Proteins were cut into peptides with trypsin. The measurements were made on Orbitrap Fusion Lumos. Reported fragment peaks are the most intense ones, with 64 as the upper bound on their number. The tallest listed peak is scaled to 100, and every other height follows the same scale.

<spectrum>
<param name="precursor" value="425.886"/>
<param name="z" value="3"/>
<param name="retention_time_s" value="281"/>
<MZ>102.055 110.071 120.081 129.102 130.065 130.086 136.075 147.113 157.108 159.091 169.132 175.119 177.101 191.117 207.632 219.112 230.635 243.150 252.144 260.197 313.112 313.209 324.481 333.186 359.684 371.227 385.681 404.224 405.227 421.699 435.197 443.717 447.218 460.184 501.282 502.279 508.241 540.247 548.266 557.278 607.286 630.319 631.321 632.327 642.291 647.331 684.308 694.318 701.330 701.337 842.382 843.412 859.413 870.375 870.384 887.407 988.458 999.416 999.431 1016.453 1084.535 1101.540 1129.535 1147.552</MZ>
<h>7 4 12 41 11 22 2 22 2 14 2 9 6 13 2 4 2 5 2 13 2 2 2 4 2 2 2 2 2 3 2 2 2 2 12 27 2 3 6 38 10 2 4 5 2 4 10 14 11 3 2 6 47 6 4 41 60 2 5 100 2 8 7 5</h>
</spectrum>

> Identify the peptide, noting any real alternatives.
RREDSGWELK 99%

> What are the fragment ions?
immonium E (102.06), y1-H2O (129.10), y1-NH3 (130.09), y1 (147.11), b2++ (157.11), immonium W (159.09), y2 (260.20), b2 (313.21), y3-H2O (371.23), internal SGWE (460.18), b4-NH3 (540.25), b4 (557.28), b6-NH3 (684.31), b6 (701.33), a7 (859.41), b7-NH3 (870.38), b7 (887.41), a8 (988.46), b8-NH3 (999.43), b8 (1016.45), y9-H2O (1101.54), b9 (1129.54)

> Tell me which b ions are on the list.
b2, b4, b6, b7, b8 and b9.

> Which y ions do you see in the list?
y1 and y2.